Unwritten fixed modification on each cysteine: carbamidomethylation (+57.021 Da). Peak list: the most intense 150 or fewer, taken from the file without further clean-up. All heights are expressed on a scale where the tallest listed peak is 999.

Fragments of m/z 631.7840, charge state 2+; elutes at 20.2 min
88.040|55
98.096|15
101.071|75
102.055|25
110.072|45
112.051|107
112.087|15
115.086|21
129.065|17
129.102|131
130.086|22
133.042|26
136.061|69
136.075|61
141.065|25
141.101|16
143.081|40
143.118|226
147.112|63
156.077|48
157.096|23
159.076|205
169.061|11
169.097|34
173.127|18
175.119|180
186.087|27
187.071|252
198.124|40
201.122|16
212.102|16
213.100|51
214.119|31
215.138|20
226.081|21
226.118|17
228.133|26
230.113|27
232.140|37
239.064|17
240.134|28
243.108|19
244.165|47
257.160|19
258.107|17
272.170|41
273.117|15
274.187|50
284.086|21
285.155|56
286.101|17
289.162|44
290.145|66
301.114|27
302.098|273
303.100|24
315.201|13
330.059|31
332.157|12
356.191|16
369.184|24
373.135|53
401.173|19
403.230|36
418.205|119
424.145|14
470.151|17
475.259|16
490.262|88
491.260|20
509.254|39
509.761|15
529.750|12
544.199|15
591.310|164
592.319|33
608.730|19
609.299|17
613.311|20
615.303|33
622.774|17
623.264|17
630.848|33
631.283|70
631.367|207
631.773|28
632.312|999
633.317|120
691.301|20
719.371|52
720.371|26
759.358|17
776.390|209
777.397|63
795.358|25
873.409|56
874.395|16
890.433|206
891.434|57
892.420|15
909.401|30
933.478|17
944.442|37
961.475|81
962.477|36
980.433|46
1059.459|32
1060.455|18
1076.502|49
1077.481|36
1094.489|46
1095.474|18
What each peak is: 175.12 = y1, 290.15 = y2, 403.23 = y3, 490.26 = y4, 591.31 = y5, 719.37 = y6, 776.39 = y7, 890.43 = y8, 961.48 = y9, 1076.50 = y10, 187.07 = b2, 302.10 = b3, 373.14 = b4, 544.20 = b6, 273.12 = y2-NH3, 759.36 = y7-NH3, 873.41 = y8-NH3, 944.44 = y9-NH3, 529.75 = y10-H2O^2, 169.06 = b2-H2O, 284.09 = b3-H2O, 470.15 = b5-NH3, 88.04 = a1, 159.08 = a2, 622.77 = precursor-H2O^2, 173.13 = internal-SI-CO, 186.09 = internal-AN, 201.12 = internal-SI, 212.10 = internal-QT-H2O, 230.11 = internal-QT, 243.11 = internal-ANG, 258.11 = internal-ADA, 301.11 = internal-DAN, 101.07 = imm. Q, 112.09 = imm. R-NH3, 303.10 = b3 iso1, 592.32 = y5 iso1, 720.37 = y6 iso1, 777.40 = y7 iso1, 891.43 = y8 iso1, 962.48 = y9 iso1
Interpretation: DADANGQTSIDR (prob. 99%)
Mods: none | Theoretical neutral mass: 1261.5535 Da | Explained intensity: 41% | Backbone bonds with an ion: 10 of 11 | Protein match: Uncharacterized protein (GL50803_005883, A8BKV3) | Position in protein: 370-381 | Organism: Giardia intestinalis | Precursor neutral mass: 1261.553 Da | Cleavage: one end was not made by the enzyme

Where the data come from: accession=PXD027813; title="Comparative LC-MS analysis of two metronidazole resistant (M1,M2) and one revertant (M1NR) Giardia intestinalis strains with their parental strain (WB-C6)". Sample species: Giardia lamblia ATCC 50803. The sample: material: trophozoite cells; medium: TYI-S-33; strain: WB-C6; genotype: parental, metronidazole sensitive. Protease: trypsin. Recorded with HCD fragmentation (instrument: Q Exactive Plus).